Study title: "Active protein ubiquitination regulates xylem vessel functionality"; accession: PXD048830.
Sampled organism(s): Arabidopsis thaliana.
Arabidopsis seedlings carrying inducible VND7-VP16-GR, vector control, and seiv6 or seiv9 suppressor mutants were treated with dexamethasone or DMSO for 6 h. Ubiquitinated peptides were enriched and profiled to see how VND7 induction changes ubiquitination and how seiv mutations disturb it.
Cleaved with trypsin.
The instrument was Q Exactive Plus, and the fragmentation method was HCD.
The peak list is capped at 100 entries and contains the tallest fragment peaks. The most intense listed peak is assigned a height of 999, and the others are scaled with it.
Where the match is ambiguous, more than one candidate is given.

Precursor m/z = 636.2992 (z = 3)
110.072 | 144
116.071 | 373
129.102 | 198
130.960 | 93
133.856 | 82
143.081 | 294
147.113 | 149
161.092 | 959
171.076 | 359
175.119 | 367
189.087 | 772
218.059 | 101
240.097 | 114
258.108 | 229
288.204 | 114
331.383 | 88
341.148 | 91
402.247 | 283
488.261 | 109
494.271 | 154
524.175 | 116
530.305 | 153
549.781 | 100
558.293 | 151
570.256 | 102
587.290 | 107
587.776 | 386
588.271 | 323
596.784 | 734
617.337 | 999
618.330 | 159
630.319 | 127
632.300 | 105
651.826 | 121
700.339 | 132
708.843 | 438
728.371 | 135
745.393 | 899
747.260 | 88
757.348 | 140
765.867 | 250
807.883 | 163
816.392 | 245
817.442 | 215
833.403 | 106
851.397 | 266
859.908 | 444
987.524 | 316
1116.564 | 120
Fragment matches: y1 +R = 175.119 | y2 +L = 288.204 | y3 +N = 402.247 | y4 +Q = 530.305 | y5 +S = 617.337 | y6 +Q = 745.393 | y7 +K[GG] = 987.524 | y7²⁺ = 494.271 | y8²⁺ +Q = 558.293 | y11²⁺ +GED = 708.843 | y12²⁺ +N = 765.867 | y13²⁺ +T = 816.392 | y14²⁺ +S = 859.908 | b2 +TS = 189.087 | y6-NH3 = 728.371 | y8-NH3²⁺ = 549.781 | y11-NH3²⁺ = 700.339 | y12-NH3²⁺ = 757.348 | y13-NH3²⁺ = 807.883 | y14-NH3²⁺ = 851.397 | b2-H2O = 171.076 | b3-H2O = 258.108 | a2 = 161.092
Candidate sequences:
1. TSSTNGEDQK[GG]QSQNLR - confident, 99%
Calculated mass: 1905.8777 Da | Error: -1.0 ppm | Protein: Caffeoyl-CoA O-methyltransferase 1 (CCOAOMT1, O49499) | Measured neutral mass: 1905.876 Da